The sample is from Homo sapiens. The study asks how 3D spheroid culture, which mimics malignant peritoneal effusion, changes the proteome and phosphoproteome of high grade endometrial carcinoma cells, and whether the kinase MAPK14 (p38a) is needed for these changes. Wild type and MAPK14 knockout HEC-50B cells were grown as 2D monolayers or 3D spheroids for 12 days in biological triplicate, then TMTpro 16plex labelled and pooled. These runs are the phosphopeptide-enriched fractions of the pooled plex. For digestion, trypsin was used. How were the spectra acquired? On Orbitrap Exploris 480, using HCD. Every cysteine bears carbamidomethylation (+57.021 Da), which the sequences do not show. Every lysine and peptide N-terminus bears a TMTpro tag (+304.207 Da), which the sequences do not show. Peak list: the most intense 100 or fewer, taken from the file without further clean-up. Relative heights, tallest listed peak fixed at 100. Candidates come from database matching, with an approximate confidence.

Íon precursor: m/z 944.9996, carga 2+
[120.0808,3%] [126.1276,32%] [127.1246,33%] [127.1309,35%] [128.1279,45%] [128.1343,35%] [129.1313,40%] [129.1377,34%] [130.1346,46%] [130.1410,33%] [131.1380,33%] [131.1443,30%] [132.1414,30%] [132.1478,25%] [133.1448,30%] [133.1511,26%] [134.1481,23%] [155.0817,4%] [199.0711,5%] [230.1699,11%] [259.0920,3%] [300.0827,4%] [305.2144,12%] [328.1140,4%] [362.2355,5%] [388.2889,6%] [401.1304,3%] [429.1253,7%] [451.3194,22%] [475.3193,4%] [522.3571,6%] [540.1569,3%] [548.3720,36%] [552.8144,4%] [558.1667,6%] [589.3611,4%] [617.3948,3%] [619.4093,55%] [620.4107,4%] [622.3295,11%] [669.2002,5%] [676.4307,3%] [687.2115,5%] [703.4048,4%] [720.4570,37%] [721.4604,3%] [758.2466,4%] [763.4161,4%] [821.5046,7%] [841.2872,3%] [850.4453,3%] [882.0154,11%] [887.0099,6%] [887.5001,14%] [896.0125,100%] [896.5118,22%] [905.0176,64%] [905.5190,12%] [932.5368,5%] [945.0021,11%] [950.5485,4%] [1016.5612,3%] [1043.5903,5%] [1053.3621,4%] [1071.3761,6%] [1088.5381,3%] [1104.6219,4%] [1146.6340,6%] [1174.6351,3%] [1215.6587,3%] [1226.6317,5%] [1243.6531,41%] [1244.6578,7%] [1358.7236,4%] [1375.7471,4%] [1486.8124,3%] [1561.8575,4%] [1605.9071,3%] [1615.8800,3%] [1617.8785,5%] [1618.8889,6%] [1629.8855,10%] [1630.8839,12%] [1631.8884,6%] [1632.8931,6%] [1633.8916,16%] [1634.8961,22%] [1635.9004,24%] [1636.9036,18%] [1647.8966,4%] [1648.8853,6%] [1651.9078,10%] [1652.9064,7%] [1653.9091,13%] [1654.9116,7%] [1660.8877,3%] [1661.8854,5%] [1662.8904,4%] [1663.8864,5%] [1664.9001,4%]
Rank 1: GINGGPSRMS(ph)PK, near certain, 99%
PTMs: phosphorylation on S10; Monoisotopic mass: 1887.9887 Da; Explained intensity: 60%; Cleavages seen: 8 of 11; Protein: Ataxin-2-like protein (ATXN2L, Q8WWM7); Residues whose order the peaks leave open: P6-R8
Identified fragments:
reporter ion 126.1276
reporter ion 127.1246
reporter ion 127.1309
reporter ion 128.1279
reporter ion 128.1343
reporter ion 129.1313
reporter ion 129.1377
reporter ion 130.1346
reporter ion 130.1410
reporter ion 131.1380
reporter ion 131.1443
reporter ion 132.1414
reporter ion 132.1478
reporter ion 133.1448
reporter ion 133.1511
reporter ion 134.1481
whole tag 305.2144
b1+ 362.2355
y1+ 451.3194
b2+ 475.3193
y2+ 548.3720
b3+ 589.3611
y3-H3PO4+ 617.3948
b10-H3PO4++ 622.3295
b5+ 703.4048
prec-H3PO4++ 896.0125
prec-H3PO4++ isotope 896.5118
prec++ 945.0021
b8+ 1043.5903
a9+ 1146.6340
b9+ 1174.6351
b10-H3PO4+ 1243.6531
b10-H3PO4+ isotope 1244.6578